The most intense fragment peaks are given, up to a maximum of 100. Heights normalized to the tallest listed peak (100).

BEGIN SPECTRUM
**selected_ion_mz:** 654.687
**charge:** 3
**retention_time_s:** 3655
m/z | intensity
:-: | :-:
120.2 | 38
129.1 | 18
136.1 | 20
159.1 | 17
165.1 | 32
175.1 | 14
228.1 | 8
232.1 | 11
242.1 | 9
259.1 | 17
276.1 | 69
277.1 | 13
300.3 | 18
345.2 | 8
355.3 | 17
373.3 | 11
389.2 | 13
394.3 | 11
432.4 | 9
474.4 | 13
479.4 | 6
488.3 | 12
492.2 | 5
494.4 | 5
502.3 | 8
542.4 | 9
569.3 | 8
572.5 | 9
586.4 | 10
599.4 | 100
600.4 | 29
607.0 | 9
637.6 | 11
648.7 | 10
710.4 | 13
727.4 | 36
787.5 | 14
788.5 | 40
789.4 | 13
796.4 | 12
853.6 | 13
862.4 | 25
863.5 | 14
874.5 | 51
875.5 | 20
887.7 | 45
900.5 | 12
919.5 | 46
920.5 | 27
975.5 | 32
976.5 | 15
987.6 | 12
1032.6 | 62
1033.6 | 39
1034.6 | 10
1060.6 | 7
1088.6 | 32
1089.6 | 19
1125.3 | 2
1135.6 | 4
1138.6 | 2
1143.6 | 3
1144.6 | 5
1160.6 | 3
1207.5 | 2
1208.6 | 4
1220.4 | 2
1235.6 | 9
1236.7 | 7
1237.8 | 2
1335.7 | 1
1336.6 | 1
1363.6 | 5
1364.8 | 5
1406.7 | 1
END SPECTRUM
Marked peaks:
175.1  y1+ +R
373.3  y3+ +VV
502.3  y4+ +E
599.4  y5+ +P
300.3  y5++
727.4  y6+ +Q
874.5  y7+ +F
987.6  y8+ +L
494.4  y8++
887.7  y15++
862.4  b8+
975.5  b9+ +L
488.3  b9++
1088.6  b10+ +L
1235.6  b11+ +F
1363.6  b12+ +Q
355.3  y3-H2O+
710.4  y6-NH3+
479.4  b9-H2O++
1060.6  a10+
648.7  prec-H2O+++
120.2  imm(F)
136.1  imm(Y)
600.4  y5+ isotope
863.5  b8+ isotope
875.5  y7+ isotope
976.5  b9+ isotope
1089.6  b10+ isotope
1236.7  b11+ isotope
1364.8  b12+ isotope
Match: TSPARGYELLFQPEVVR
Probability correct: 99%
Molecular formula: C89H140N24O26 | Intensity explained: 50% | Backbone bonds with an ion: 9 of 16 | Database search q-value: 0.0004 | Residues the ladder does not order: T1-S2, P3-E8

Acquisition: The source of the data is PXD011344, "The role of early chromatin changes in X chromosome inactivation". The sample analysed here came from Mus musculus. Proteolytic enzyme: trypsin. Tandem mass spectra were obtained on Orbitrap Fusion by means of HCD fragmentation. Fragment tolerance: 0.5 m/z.